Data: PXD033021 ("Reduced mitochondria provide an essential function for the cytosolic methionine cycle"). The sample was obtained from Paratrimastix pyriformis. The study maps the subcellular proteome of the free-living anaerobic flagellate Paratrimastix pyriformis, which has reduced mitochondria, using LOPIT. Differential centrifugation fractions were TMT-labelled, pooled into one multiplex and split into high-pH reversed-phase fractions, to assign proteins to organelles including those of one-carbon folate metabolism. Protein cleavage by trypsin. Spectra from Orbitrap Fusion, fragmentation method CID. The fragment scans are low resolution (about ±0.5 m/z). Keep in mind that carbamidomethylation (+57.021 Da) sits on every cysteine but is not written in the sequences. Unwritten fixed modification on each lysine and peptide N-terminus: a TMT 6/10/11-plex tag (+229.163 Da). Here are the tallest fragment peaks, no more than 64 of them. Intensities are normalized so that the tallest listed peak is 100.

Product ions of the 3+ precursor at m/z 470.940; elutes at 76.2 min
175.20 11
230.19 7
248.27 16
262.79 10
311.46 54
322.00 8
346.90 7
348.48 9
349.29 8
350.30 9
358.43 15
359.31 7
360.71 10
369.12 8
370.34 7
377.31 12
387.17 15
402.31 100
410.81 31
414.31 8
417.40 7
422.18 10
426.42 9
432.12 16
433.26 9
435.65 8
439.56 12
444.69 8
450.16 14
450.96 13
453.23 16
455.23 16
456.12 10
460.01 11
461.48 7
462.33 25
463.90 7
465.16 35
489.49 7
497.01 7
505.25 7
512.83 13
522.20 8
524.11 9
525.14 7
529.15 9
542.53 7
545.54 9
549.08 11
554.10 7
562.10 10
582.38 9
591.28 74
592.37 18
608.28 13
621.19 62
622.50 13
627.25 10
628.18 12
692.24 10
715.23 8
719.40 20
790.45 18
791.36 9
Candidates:
- FVDQAPHLVR - secure, 99%
Modified residues: only the fixed ones
Chemical formula: C62[13C]4H104N17[15N]O16
Matched intensity: 42%
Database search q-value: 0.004
Taxon: Paratrimastix pyriformis
Neutral mass: 1409.798 Da
Explained peaks: y1 = 175.20, y3 = 387.17, y4 = 524.11, y4++ = 262.79, y5 = 621.19, y5++ = 311.46, y6 = 692.24, y6++ = 346.90, y7++ = 410.81, b1 = 377.31, b3 = 591.28, b4 = 719.40, b5 = 790.45, b7++ = 512.83, precursor-H2O+++ = 465.16, b3 iso1 = 592.37, b5 iso1 = 791.36